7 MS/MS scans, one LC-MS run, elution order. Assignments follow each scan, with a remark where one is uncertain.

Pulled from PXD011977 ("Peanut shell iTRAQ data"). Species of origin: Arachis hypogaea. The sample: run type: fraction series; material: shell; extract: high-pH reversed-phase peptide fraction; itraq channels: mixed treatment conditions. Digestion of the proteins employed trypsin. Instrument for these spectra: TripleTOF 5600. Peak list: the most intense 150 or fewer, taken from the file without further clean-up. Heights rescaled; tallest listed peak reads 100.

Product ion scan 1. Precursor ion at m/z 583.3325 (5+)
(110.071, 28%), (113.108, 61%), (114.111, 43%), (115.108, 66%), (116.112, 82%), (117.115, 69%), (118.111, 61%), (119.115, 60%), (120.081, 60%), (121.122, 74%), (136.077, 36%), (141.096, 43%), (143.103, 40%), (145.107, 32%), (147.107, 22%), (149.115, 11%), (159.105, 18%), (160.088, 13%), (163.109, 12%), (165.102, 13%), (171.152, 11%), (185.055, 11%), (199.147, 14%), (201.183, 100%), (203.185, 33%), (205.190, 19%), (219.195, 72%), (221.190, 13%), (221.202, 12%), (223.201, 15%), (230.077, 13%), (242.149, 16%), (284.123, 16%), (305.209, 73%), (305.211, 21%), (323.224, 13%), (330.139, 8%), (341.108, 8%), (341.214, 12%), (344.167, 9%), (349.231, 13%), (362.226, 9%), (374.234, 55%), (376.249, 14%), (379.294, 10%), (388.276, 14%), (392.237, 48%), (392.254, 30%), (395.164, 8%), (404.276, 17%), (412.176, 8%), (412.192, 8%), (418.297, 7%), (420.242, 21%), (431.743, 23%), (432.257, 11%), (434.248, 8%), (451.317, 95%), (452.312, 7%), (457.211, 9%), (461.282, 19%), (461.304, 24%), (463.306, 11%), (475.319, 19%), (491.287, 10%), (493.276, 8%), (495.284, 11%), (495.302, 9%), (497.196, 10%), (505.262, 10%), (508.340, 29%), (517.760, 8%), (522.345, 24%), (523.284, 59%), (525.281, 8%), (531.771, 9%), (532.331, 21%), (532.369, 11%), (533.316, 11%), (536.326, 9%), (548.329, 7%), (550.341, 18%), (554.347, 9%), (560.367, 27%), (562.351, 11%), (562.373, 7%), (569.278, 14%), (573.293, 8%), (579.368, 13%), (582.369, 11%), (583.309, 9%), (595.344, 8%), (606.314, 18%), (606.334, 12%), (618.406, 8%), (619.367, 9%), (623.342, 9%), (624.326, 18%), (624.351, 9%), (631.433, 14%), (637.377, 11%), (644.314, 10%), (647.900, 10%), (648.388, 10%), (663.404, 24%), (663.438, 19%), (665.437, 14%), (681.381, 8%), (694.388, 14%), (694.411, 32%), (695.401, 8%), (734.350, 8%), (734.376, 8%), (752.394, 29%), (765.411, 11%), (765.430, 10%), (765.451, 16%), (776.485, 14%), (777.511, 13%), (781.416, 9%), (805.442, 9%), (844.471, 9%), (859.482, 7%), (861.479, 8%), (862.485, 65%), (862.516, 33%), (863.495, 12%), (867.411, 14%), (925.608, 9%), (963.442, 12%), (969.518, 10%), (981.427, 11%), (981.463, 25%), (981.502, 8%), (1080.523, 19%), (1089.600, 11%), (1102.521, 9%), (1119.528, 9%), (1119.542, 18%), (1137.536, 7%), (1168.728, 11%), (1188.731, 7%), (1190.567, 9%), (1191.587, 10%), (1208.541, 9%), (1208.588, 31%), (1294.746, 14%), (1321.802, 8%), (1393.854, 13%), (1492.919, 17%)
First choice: [+304.2054]-SMTQN[+0.9840]NVGALVVVK[+304.2054]PGEQK[+304.2054], 90%
From protein: CBS domain-containing protein (Ahy_B07g087366, A0A444YBV0)
Position in protein: 86-104
Peaks accounted for:
| m/z | ion |
|---|---|
| 451.317 | y1 |
| 116.112 | tag reporter |
| 121.122 | tag reporter |
| 117.115 | tag reporter |
| 115.108 | tag reporter |
| 862.485 | y5 |
| 118.111 | tag reporter |
| 113.108 | tag reporter |
| 119.115 | tag reporter |
| 523.284 | b2 |
| 392.237 | b1 |
| 114.111 | tag reporter |
| 1208.588 | b9 |
| 752.394 | b4 |
| 981.463 | b6 |
| 431.743 | y5^2 |
| 305.211 | tag ion |
| 1080.523 | b7 |
| 606.314 | b3-H2O |
| 624.326 | b3 |
| 1119.542 | b8-H2O |
| 1492.919 | y8 |
| 765.451 | y4 |
| 242.149 | GAL internal |
| 284.123 | PGE internal |
| 867.411 | b5 |
| 1393.854 | y7 |
| 579.368 | y2 |
| 963.442 | b6-H2O |
| 863.495 | y5 13C |
| 341.214 | VGAL internal |
| 495.284 | a2 |
| 562.351 | y2-NH3 |
| 505.262 | b2-H2O |
| 647.900 | y6^2 |
| 1190.567 | b9-H2O |
| 844.471 | y5-H2O |
| 734.376 | b4-H2O |
| 1137.536 | b8 |

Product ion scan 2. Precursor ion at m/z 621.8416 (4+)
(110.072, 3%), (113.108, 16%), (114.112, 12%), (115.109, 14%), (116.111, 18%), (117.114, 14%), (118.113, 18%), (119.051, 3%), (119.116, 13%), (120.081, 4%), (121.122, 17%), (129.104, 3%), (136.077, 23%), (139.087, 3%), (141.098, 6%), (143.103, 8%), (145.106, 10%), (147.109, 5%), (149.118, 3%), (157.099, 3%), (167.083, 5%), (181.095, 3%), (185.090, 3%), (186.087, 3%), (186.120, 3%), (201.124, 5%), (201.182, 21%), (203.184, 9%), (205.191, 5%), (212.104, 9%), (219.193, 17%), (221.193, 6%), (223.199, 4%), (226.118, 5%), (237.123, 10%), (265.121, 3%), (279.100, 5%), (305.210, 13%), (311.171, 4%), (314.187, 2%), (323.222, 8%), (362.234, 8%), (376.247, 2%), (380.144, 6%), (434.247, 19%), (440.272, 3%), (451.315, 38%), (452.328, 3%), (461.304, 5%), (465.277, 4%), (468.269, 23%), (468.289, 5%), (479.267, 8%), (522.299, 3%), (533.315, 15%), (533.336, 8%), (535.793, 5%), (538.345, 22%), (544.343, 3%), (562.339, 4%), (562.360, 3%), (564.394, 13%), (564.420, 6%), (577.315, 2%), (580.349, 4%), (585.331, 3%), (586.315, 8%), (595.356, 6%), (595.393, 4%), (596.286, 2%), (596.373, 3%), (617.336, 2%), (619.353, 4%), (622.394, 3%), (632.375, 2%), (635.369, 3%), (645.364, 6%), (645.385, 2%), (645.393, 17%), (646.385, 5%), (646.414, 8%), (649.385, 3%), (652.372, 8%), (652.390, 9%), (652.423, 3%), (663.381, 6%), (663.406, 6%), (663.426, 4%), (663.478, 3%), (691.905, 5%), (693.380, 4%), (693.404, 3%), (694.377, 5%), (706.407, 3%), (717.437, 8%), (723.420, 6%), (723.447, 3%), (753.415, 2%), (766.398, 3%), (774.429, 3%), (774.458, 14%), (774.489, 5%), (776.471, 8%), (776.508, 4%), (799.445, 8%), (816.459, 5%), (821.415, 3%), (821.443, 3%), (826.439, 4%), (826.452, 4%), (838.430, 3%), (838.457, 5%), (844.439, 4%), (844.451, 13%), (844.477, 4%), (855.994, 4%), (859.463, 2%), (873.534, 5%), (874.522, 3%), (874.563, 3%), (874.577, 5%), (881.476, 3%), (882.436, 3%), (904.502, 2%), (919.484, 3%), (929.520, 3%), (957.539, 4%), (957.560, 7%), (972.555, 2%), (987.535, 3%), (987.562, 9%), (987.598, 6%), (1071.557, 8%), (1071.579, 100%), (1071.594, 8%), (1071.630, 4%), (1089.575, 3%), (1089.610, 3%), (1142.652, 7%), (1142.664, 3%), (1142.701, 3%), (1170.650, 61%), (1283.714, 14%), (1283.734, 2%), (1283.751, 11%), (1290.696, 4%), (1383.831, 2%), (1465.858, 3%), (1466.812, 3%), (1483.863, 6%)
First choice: [+304.2054]-RN[-17.0265]GQTLNVLVTYDANSK[+304.2054], 45%; alternatively [+304.2054]-RNGQ[-17.0265]TLNVLVTYDANSK[+304.2054], 30%
Peaks accounted for (first sequence):
| m/z | ion |
|---|---|
| 1071.579 | b7 |
| 1170.650 | b8 |
| 451.315 | y1 |
| 136.077 | immonium Y |
| 538.345 | y2 |
| 118.113 | tag reporter |
| 116.111 | tag reporter |
| 121.122 | tag reporter |
| 113.108 | tag reporter |
| 115.109 | tag reporter |
| 117.114 | tag reporter |
| 305.210 | tag ion |
| 844.451 | b5 |
| 119.116 | tag reporter |
| 114.112 | tag reporter |
| 1283.751 | b9 |
| 652.390 | y3 |
| 479.267 | b6^2 |
| 1142.652 | a8 |
| 380.144 | TYD internal |
| 723.420 | y4 |
| 1483.863 | b11 |
| 691.905 | b10^2 |
| 838.457 | y5 |
| 461.304 | b1 |
| 816.459 | a5 |
| 957.539 | b6 |
| 826.452 | b5-H2O |
| 1466.812 | b11-NH3 |
| 1465.858 | b11-H2O |
| 706.407 | y4-NH3 |
| 821.415 | y5-NH3 |
| 881.476 | b13^2 |
| 635.369 | y3-NH3 |
| 617.336 | precursor-H2O^4 |
| 577.315 | b8-NH3^2 |

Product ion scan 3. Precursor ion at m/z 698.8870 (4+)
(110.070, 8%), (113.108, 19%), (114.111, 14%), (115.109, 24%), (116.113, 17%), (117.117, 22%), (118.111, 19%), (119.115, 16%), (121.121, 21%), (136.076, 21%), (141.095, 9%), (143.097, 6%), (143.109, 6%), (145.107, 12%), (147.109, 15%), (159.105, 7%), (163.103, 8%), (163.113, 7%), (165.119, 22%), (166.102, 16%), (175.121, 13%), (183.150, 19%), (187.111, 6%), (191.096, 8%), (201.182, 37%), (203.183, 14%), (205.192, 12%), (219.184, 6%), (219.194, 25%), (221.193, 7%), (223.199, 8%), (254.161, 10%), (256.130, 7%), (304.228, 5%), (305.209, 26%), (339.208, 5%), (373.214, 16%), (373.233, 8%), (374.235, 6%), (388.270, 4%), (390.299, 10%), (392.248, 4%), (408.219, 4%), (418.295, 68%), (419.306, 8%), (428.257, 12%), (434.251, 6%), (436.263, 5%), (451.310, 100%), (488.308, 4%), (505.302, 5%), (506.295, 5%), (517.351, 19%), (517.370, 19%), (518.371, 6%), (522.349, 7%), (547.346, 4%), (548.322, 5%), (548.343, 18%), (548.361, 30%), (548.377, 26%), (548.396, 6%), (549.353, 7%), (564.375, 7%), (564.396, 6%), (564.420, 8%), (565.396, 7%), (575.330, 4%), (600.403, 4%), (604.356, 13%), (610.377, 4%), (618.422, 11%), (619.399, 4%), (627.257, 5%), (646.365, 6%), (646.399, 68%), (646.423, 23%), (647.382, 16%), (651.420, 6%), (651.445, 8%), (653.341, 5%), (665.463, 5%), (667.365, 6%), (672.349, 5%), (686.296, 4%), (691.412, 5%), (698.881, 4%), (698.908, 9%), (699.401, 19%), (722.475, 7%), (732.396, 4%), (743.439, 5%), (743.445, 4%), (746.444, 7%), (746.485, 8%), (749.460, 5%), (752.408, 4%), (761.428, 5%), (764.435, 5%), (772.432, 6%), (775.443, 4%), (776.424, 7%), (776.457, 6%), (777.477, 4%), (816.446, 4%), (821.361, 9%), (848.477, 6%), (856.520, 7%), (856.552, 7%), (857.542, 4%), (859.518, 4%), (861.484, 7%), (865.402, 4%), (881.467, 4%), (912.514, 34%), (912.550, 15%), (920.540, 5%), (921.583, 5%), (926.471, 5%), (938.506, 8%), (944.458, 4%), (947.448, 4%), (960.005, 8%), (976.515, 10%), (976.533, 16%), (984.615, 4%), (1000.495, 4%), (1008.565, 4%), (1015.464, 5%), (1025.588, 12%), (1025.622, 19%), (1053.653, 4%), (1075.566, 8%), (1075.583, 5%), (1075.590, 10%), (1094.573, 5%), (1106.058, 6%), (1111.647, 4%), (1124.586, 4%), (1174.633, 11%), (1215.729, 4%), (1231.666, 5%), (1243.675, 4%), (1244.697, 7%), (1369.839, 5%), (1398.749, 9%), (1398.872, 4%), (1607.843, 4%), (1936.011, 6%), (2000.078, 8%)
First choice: [+304.2054]-IVEPIQSIEFTHGDGAAGTIK[+304.2054] as its M+1 isotope, 70%; alternatively [+304.2054]-IVEPIQ[+0.9840]SIEFTHGDGAAGTIK[+304.2054], 5%
Peaks accounted for (first sequence):
| m/z | ion |
|---|---|
| 451.310 | y1 |
| 418.295 | b1 |
| 646.399 | b3 |
| 115.109 | tag reporter |
| 117.117 | tag reporter |
| 121.121 | tag reporter |
| 118.111 | tag reporter |
| 517.370 | b2 |
| 113.108 | tag reporter |
| 116.113 | tag reporter |
| 119.115 | tag reporter |
| 114.111 | tag reporter |
| 618.422 | a3 |
| 1075.590 | y9-H2O |
| 390.299 | a1 |
| 110.070 | immonium H |
| 960.005 | y16-NH3^2 |
| 565.396 | y2 13C |
| 722.475 | y4 |
| 856.552 | b5 |
| 1936.011 | y16 |
| 564.396 | y2 |
| 1106.058 | b19-NH3^2 |
| 518.371 | b2 13C |
| 921.583 | y7 |
| 665.463 | y3 |
| 984.615 | b6 |
| 1607.843 | y13 |

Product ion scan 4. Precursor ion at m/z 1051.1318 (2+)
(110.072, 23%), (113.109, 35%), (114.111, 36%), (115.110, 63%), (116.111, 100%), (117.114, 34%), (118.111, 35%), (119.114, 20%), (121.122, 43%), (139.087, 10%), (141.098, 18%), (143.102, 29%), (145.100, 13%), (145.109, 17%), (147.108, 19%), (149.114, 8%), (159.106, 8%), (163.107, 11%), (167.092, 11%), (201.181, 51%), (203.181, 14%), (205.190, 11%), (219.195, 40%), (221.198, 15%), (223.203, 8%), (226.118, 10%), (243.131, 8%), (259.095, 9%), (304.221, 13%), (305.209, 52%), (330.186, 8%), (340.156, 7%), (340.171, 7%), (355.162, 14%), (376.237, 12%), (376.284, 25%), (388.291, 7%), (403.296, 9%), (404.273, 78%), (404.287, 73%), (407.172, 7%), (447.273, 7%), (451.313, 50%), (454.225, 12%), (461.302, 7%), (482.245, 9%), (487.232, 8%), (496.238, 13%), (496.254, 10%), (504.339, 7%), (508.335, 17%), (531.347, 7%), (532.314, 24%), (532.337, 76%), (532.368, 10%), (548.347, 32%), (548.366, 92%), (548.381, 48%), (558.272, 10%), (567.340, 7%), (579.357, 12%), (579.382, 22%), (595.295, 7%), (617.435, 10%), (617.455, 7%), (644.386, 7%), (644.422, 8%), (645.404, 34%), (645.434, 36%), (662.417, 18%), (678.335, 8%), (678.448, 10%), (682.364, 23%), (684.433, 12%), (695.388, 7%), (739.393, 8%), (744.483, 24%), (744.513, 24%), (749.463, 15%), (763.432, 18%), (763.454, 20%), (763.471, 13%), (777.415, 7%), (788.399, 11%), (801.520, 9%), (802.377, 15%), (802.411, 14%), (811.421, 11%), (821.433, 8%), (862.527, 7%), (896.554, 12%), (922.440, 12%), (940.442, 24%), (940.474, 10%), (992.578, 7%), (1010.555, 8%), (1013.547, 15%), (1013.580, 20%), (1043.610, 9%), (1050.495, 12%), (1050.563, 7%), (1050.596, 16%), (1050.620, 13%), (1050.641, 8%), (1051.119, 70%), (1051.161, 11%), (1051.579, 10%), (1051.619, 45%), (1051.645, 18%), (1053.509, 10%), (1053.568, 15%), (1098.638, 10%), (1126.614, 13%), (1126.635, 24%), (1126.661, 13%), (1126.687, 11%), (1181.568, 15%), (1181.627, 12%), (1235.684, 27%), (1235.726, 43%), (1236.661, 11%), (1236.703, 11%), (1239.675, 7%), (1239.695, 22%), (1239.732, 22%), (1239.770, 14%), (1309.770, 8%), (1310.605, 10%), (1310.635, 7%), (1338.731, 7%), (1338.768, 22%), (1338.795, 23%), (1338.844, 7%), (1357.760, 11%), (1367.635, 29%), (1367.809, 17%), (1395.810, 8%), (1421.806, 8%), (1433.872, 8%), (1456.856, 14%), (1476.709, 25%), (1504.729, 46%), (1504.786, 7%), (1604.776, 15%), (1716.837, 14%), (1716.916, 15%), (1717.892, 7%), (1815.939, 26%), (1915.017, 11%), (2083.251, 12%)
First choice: [+304.2054]-VQIVGD[-18.0106]DLLVTNPK[+304.2054], 50%; alternatively [+304.2054]-VQIVGDD[-18.0106]LLVTNPK[+304.2054], 40%
Peaks accounted for (first sequence):
| m/z | ion |
|---|---|
| 116.111 | tag reporter |
| 548.366 | y2 |
| 532.337 | b2 |
| 404.287 | b1 |
| 1051.119 | precursor^2 |
| 115.110 | tag reporter |
| 305.209 | tag ion |
| 451.313 | y1 |
| 1051.619 | precursor^2 13C |
| 121.122 | tag reporter |
| 645.434 | b3 |
| 114.111 | tag reporter |
| 118.111 | tag reporter |
| 113.109 | tag reporter |
| 117.114 | tag reporter |
| 376.284 | a1 |
| 1126.635 | b8 |
| 744.483 | b4 |
| 1338.795 | b10 |
| 1239.732 | b9 |
| 763.454 | y4 |
| 119.114 | tag reporter |
| 662.417 | y3 |
| 1013.547 | b7 |
| 1456.856 | y11 |
| 1357.760 | y10 |
| 1098.638 | a8 |
| 617.435 | a3 |
| 801.520 | b5 |
| 1421.806 | b11-H2O |
| 504.339 | a2 |
| 862.527 | y5 |
| 531.347 | y2-NH3 |

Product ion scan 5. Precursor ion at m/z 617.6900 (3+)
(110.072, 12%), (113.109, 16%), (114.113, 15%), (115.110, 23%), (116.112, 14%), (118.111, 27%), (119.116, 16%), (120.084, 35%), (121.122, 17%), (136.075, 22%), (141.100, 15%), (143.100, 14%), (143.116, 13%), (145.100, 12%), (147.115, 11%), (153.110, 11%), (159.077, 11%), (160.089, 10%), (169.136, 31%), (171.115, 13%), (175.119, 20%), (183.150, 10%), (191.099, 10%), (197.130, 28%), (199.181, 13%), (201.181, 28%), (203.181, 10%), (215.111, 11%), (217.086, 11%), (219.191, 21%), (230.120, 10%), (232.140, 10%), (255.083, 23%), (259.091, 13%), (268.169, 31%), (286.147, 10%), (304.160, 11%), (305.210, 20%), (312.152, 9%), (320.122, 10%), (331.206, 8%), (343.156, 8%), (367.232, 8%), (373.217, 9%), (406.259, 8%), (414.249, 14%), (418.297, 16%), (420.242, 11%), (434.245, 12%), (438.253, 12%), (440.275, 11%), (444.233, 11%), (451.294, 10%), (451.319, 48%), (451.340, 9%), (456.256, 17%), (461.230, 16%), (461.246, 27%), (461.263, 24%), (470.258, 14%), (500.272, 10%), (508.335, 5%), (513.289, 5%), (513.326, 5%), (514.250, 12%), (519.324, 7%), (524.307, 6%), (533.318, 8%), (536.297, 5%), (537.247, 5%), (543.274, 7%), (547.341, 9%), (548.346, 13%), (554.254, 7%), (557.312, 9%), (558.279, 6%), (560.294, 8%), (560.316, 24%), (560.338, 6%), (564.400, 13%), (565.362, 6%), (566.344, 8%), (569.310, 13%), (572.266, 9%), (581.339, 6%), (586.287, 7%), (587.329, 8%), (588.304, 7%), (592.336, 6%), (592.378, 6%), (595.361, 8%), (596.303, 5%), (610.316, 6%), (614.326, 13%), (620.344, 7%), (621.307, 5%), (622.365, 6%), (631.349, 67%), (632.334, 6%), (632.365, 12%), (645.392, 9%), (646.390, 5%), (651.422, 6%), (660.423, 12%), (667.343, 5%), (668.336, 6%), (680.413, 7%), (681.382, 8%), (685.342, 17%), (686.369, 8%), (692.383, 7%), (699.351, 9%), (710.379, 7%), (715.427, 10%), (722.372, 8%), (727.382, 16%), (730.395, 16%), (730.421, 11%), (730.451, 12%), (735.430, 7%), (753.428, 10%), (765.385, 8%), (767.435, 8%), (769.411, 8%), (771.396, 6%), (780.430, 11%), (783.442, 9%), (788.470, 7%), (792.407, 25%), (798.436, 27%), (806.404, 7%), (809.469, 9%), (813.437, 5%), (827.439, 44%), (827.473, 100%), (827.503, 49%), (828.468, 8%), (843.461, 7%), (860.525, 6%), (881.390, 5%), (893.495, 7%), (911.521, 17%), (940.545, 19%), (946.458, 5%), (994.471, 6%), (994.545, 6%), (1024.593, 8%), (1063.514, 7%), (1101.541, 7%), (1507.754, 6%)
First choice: ILGDAVTGAIIPVAVGATGR, 99%
From protein: H15 domain-containing protein (Ahy_B05g075290, A0A444Z0V8)
Position in protein: 330-349
Peaks accounted for:
| m/z | ion |
|---|---|
| 827.473 | y9 |
| 631.349 | y7 |
| 118.111 | tag reporter |
| 461.246 | y5 |
| 798.436 | b9 |
| 560.316 | y6 |
| 115.110 | tag reporter |
| 175.119 | y1 |
| 940.545 | y10 |
| 121.122 | tag reporter |
| 911.521 | b10 |
| 119.116 | tag reporter |
| 113.109 | tag reporter |
| 114.113 | tag reporter |
| 116.112 | tag reporter |
| 470.258 | b5 |
| 199.181 | a2 |
| 614.326 | y7-NH3 |
| 730.421 | y8 |
| 215.111 | y2-NH3 |
| 780.430 | b9-H2O |
| 232.140 | y2 |
| 809.469 | y9-H2O |
| 367.232 | PVAV internal |
| 1024.593 | b11 |
| 893.495 | b10-H2O |

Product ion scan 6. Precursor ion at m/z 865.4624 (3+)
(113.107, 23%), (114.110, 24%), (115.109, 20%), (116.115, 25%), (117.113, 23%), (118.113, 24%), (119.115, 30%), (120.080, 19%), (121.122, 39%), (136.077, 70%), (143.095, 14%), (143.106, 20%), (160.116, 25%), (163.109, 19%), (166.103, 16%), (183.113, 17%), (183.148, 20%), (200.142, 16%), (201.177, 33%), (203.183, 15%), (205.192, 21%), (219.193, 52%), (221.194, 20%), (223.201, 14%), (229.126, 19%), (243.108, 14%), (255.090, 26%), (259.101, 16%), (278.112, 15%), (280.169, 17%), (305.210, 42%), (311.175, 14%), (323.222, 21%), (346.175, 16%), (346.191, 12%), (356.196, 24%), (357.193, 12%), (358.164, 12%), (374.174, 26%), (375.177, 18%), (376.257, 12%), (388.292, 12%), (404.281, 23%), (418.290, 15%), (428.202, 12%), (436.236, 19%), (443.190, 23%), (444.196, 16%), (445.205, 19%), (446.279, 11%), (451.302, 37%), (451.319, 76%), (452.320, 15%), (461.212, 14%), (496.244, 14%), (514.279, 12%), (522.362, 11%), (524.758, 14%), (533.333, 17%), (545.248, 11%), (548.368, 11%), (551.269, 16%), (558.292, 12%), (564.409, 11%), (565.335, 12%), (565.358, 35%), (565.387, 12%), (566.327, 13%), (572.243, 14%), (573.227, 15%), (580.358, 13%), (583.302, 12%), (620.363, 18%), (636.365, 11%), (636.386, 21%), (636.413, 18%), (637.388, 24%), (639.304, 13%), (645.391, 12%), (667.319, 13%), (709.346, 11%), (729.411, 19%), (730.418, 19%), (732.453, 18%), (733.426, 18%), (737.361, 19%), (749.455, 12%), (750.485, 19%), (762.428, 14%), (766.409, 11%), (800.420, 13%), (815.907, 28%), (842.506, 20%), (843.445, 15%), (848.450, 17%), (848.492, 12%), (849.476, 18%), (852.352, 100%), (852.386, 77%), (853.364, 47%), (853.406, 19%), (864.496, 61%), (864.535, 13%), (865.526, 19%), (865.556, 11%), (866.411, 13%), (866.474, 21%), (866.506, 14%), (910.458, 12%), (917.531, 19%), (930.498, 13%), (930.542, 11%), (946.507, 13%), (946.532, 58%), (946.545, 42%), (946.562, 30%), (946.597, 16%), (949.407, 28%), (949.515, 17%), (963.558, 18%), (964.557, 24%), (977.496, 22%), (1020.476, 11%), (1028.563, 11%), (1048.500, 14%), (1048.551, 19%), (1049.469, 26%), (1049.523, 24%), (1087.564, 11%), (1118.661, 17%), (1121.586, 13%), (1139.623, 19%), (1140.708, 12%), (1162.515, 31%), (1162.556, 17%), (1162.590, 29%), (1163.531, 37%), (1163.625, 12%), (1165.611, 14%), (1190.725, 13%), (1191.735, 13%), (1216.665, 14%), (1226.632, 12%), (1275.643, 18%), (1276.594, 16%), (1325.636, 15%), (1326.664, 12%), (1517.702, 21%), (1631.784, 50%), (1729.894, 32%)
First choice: [+304.2054]-MDN[+0.9840]ADPVNLQNLVDIAN[+0.9840]K[+304.2054], 60%; alternatively [+304.2054]-MDN[+0.9840]ADPVNLQNLVDIANK[+304.2054] as its M+1 isotope, 15%; alternatively [+304.2054]-MDN[+0.9840]ADPVN[+0.9840]LQNLVDIANK[+304.2054], 15%
Peaks accounted for (first sequence):
| m/z | ion |
|---|---|
| 852.386 | b5 |
| 451.319 | y1 |
| 946.545 | y6-H2O |
| 121.122 | tag reporter |
| 1729.894 | b13 |
| 1162.515 | b8 |
| 119.115 | tag reporter |
| 949.407 | b6 |
| 116.115 | tag reporter |
| 637.388 | y3 |
| 114.110 | tag reporter |
| 118.113 | tag reporter |
| 964.557 | y6 |
| 113.107 | tag reporter |
| 117.113 | tag reporter |
| 1517.702 | b11 |
| 115.109 | tag reporter |
| 620.363 | y3-NH3 |
| 732.453 | y4-H2O |
| 1275.643 | b9 |
| 733.426 | y4-NH3 |
| 551.269 | b2 |
| 452.320 | y1 13C |
| 1048.500 | b7 |

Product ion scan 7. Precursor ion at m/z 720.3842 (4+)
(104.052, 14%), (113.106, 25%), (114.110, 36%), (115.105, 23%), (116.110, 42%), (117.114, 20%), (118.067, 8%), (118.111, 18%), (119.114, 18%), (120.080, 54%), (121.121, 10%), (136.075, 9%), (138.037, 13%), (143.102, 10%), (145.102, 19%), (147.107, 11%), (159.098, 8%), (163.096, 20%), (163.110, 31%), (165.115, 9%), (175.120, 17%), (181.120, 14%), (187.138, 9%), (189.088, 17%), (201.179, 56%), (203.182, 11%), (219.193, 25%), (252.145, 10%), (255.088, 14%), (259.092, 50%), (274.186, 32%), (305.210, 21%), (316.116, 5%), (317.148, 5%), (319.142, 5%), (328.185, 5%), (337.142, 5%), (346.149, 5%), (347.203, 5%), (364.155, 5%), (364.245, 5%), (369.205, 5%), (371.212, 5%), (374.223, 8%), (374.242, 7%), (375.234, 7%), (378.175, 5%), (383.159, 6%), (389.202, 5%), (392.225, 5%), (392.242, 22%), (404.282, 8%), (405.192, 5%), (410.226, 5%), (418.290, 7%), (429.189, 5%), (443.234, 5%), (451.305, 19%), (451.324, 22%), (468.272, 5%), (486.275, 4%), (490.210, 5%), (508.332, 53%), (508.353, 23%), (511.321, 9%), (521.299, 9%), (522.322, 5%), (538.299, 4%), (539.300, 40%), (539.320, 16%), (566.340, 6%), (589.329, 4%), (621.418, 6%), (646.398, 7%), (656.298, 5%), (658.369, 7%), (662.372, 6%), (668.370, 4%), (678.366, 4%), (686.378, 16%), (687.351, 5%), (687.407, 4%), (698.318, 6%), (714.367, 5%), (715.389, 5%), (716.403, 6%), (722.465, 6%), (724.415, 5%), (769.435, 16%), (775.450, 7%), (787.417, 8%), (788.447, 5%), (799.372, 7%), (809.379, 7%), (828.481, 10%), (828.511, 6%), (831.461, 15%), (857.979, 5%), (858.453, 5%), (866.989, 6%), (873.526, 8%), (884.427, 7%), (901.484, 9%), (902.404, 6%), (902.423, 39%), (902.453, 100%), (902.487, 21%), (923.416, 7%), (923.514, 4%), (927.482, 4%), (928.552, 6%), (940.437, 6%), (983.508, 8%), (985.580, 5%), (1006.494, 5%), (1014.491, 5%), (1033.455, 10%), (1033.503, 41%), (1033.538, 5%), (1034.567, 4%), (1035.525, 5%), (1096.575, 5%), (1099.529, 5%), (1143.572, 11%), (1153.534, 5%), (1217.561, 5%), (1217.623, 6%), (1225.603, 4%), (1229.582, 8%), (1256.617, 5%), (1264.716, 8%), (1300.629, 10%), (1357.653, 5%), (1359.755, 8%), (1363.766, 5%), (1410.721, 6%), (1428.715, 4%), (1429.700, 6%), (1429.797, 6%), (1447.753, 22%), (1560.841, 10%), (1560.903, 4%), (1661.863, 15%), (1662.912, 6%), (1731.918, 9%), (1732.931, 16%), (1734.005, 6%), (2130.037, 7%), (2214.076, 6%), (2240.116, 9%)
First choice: [+304.2054]-SFFTDMLATLSNDRN[-17.0265]GVTLGK[+304.2054], 65%; alternatively [+304.2054]-SFFTDMLATLSN[-17.0265]DRNGVTLGK[+304.2054], 5%
Peaks accounted for (first sequence):
| m/z | ion |
|---|---|
| 902.453 | b5 |
| 508.332 | y2 |
| 116.110 | tag reporter |
| 1033.503 | b6 |
| 114.110 | tag reporter |
| 113.106 | tag reporter |
| 115.105 | tag reporter |
| 1447.753 | y11 |
| 392.242 | b1 |
| 451.324 | y1 |
| 305.210 | tag ion |
| 117.114 | tag reporter |
| 119.114 | tag reporter |
| 118.111 | tag reporter |
| 539.320 | b2 |
| 1732.931 | y14 |
| 686.378 | b3 |
| 831.461 | y13^2 |
| 104.052 | immonium M |
| 1300.629 | b9-H2O |
| 121.121 | tag reporter |
| 1560.841 | y12 |
| 2240.116 | b18-H2O |
| 511.321 | a2 |
| 521.299 | b2-H2O |
| 787.417 | b4 |
| 884.427 | b5-H2O |
| 722.465 | y4 |
| 1429.797 | y11-H2O |
| 566.340 | y8^2 |
| 866.989 | y14^2 |
| 621.418 | y3 |
| 1217.623 | b8 |
| 857.979 | y14-H2O^2 |
| 858.453 | y14-NH3^2 |
| 364.245 | a1 |
| 715.389 | y11-H2O^2 |
| 923.514 | y15^2 |
| 668.370 | b3-H2O |